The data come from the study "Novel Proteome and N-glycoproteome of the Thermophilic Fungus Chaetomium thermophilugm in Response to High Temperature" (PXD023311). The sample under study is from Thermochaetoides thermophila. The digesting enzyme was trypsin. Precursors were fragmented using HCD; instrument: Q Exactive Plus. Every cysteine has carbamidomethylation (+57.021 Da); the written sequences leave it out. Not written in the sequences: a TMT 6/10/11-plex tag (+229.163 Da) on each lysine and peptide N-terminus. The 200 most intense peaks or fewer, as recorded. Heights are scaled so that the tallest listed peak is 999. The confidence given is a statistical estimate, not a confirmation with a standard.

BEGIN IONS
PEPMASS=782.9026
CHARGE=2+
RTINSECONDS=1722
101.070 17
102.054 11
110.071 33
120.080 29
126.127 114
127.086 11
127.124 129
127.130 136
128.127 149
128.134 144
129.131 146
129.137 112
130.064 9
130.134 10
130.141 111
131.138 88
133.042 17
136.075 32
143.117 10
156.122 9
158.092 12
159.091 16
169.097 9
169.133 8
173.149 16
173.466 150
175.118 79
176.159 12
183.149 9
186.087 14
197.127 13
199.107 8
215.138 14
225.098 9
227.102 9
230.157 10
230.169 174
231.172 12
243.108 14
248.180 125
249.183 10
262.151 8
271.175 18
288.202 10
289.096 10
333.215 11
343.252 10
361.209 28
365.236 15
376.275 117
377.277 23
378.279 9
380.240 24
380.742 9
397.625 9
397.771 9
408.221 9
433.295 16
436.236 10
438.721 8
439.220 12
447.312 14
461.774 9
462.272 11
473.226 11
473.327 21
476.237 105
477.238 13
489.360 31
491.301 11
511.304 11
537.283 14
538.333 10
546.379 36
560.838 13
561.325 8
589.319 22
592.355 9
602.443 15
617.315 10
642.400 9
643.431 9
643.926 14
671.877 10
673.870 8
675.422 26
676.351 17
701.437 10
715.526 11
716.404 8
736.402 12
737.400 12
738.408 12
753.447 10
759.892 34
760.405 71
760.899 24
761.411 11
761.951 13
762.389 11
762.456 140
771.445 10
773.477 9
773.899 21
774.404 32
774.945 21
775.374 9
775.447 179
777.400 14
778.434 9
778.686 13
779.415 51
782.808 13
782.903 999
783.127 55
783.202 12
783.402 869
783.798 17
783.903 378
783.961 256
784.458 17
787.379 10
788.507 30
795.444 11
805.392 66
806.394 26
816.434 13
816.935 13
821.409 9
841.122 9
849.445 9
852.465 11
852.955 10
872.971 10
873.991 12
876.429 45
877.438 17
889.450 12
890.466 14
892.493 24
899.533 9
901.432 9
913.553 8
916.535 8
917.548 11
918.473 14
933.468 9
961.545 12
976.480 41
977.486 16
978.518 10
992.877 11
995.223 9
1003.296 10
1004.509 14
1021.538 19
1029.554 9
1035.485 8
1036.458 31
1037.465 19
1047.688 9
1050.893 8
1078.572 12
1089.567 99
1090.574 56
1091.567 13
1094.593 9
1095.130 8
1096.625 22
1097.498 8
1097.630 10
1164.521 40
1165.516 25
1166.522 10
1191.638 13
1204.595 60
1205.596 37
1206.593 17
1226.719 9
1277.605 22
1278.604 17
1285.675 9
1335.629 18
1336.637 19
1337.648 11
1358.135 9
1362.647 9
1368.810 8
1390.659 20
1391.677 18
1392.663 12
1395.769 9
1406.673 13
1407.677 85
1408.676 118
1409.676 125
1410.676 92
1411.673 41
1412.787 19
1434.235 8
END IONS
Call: MDLSEACQLLR
Probability correct: 99%
Could also be: none close
Formula: C62[13C]4H114N17[15N]O21S2
Calculated monoisotopic mass: 1563.7952 Da
Bonds covered: 10 of 10
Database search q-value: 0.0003
Source protein: ubiquitinyl hydrolase 1 (CTHT_0016620, G0S2B2)
Residues: 507-517
Protein's organism: Chaetomium thermophilum
Neutral mass: 1563.791 Da
Residues the ladder does not order: none
Peak annotations:
- 101.070: immonium Q
- 102.054: immonium E
- 126.127: tag reporter
- 127.124: tag reporter
- 127.130: tag reporter
- 128.127: tag reporter
- 128.134: tag reporter
- 129.131: tag reporter
- 129.137: tag reporter
- 130.134: tag reporter
- 130.141: tag reporter
- 131.138: tag reporter
- 133.042: immonium C(cam)
- 158.092: y1-17
- 175.118: y1
- 230.169: tag ion
- 231.172: tag ion isotope
- 271.175: y2-17
- 288.202: y2
- 333.215: a1
- 361.209: b1
- 476.237: b2
- 477.238: b2 isotope
- 561.325: a3
- 589.319: b3
- 676.351: b4
- 760.405: y6
- 761.411: y6 isotope
- 773.899: p-18^2
- 774.404: p-18^2 isotope
- 777.400: a5
- 782.903: p^2
- 783.402: p^2 isotope
- 783.903: p^2 2nd isotope
- 787.379: b5-18
- 805.392: b5
- 806.394: b5 isotope
- 876.429: b6
- 877.438: b6 isotope
- 889.450: y7
- 976.480: y8
- 977.486: y8 isotope
- 1036.458: b7
- 1037.465: b7 isotope
- 1089.567: y9
- 1090.574: y9 isotope
- 1164.521: b8
- 1165.516: b8 isotope
- 1166.522: b8 2nd isotope
- 1204.595: y10
- 1205.596: y10 isotope
- 1206.593: y10 2nd isotope
- 1277.605: b9
- 1278.604: b9 isotope